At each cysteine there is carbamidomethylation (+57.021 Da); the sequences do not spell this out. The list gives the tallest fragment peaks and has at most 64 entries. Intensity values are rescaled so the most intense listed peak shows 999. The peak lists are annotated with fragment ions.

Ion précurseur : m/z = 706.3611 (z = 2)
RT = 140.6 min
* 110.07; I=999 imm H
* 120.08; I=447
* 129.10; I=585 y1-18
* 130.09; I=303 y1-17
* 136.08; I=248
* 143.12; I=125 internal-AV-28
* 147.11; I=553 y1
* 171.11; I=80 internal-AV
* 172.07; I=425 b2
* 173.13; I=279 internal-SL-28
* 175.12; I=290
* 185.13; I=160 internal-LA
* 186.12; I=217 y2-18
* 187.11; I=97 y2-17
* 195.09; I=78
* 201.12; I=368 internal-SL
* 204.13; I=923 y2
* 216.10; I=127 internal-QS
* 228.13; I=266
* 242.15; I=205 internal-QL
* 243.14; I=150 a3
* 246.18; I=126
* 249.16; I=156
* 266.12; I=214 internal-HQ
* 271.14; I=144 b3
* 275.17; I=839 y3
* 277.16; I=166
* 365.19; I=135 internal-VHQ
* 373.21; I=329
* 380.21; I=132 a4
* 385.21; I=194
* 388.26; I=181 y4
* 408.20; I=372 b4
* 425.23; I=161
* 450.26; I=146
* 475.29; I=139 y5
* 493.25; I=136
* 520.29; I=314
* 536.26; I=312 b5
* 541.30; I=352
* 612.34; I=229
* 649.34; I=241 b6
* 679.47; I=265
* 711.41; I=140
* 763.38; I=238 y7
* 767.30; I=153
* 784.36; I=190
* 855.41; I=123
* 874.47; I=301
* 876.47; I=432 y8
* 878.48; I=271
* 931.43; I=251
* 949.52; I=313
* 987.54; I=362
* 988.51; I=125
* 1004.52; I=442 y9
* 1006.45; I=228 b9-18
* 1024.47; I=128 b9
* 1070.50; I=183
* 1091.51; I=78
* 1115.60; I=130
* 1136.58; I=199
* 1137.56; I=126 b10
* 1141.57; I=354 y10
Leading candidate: (carb)-GAVHQLCQSLAGK [0.99]
Modified residues: carbamylation on the N-terminus
Molecular formula: C58H98N20O19S
Mass error: +2.7 ppm
Matched intensity: 60%
Backbone bonds with an ion: 10 of 12
From protein: Dihydropteridine reductase (QDPR, P09417)
Position in protein: 155-167
Stretches of unproven order: G1-A2, C7-Q8

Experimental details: Sample organism: Homo sapiens. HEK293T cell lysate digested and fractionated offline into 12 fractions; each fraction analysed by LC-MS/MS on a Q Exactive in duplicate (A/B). Recorded for this sample: strain: HEK293T; material: cells; method: Q Exactive, data-dependent MS/MS. The protease here was trypsin. The fragments were produced by HCD.